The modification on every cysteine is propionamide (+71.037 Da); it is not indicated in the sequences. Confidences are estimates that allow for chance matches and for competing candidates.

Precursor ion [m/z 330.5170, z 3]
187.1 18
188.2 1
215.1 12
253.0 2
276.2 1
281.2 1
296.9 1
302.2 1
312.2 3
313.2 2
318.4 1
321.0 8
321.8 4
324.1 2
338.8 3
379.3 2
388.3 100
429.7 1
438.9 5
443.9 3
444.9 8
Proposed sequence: TLVDRETR
Conf.: 99%
Elemental formula: C40H72N14O15 | Calculated monoisotopic mass: 988.5302 Da | Cleavages seen: 3 of 7 | From protein: Alanine--tRNA ligase (alaS, Q18BE7) | Location: 552-559 | Taxon: Clostridioides difficile | Measured neutral mass: 988.529 Da
Peak assignments: 187.1 is a(2), 215.1 is b(2) or b(4)++, 338.8 is y(5)++, 388.3 is y(6)++, 444.9 is y(7)++

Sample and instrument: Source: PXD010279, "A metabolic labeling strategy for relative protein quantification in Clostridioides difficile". The sample was taken from Clostridioides difficile 630. Sample details: strain: 630Δerm; material: cells; extract: cytosolic protein fraction; medium: brain heart infusion (BHI) complex medium; time: late exponential phase; internal standard: 15N-labelled cells grown on 15N-CDCM. Enzymatic digestion was performed using trypsin. Spectra were recorded on LTQ Orbitrap Velos using CID fragmentation. Low-resolution MS/MS; allow 0.5 m/z on fragment masses.